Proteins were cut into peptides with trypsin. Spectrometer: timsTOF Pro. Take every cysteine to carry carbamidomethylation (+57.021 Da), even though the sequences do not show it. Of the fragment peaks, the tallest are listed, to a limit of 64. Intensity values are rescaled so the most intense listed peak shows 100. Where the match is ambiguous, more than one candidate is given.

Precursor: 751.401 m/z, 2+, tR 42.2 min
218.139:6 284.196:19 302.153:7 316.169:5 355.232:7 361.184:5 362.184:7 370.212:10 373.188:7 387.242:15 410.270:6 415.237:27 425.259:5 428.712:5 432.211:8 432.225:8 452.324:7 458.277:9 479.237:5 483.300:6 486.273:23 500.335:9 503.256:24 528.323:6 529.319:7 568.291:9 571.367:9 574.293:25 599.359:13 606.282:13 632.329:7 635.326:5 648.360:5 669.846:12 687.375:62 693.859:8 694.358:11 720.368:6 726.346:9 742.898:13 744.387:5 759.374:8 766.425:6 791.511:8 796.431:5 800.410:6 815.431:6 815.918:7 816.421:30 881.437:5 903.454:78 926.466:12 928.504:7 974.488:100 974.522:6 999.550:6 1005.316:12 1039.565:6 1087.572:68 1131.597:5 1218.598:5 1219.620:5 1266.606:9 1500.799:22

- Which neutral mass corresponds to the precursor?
  Computed: 1500.787 Da. Method: (m/z − 1.00728) × 2.

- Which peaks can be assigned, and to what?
  361.184 y3, 432.225 y4, 503.256 y5, 574.293 y6, 687.375 y7, 816.421 y8, 903.454 y9, 974.488 y10, 1087.572 y11, 1218.598 y12, 284.196 b3, 415.237 b4, 528.323 b5, 599.359 b6, 815.431 b8, 928.504 b9, 999.550 b10, 479.237 y10-NH3^2, 387.242 a4, 571.367 a6, 742.898 prec-NH3^2, 302.153 internal GLM, 316.169 internal MLA

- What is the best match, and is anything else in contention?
  IGLMLASELAAAGER (0.90)

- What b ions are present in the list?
  b3, b4, b5, b6, b8, b9 and b10.

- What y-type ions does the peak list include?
  y3, y4, y5, y6, y7, y8, y9, y10, y11 and y12.

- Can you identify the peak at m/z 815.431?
  The m/z 815.431 peak is b8, meaning the first 8 residues (IGLMLASE), charge 1+.